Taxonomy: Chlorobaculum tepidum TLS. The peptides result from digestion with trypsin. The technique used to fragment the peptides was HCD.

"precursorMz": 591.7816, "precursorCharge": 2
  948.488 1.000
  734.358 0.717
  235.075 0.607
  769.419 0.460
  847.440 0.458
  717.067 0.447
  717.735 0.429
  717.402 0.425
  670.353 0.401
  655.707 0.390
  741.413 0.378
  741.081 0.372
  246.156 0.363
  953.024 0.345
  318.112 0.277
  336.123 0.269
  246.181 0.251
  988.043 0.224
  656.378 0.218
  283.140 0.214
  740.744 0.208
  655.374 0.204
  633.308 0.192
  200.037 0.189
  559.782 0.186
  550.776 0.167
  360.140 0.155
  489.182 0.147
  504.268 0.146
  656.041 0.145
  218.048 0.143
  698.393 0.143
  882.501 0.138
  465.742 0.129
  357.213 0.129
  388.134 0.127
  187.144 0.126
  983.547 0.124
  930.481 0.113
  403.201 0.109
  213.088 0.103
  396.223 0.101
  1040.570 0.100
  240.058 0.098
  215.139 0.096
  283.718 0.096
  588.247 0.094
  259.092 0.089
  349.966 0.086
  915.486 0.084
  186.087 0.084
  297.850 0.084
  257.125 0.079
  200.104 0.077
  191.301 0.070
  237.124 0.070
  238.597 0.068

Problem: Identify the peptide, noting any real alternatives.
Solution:
  SM[Oxidation]TITEEEVK - 0.99

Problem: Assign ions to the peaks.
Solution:
b2 235.075
y2 246.181
b3-H2O 318.112
b3 336.123
y3-H2O 357.213
int. TEE 360.140
int. EEE 388.134
y8-H2O(2+) 465.742
int. TEEE 489.182
y4 504.268
precursor-CH4SO(2+) 559.782
y5 633.308
y6 734.358
y7 847.440
y8-H2O 930.481
y8 948.488

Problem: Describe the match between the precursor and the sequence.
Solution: Calc. m/z 591.7816, error +0.1 ppm.

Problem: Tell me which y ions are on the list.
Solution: y2, y4, y5, y6, y7 and y8.

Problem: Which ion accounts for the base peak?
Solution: m/z: 948.488 | Ion: y8 | Description: the last 8 residues (TITEEEVK), charge 1+

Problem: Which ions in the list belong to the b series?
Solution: b2 and b3.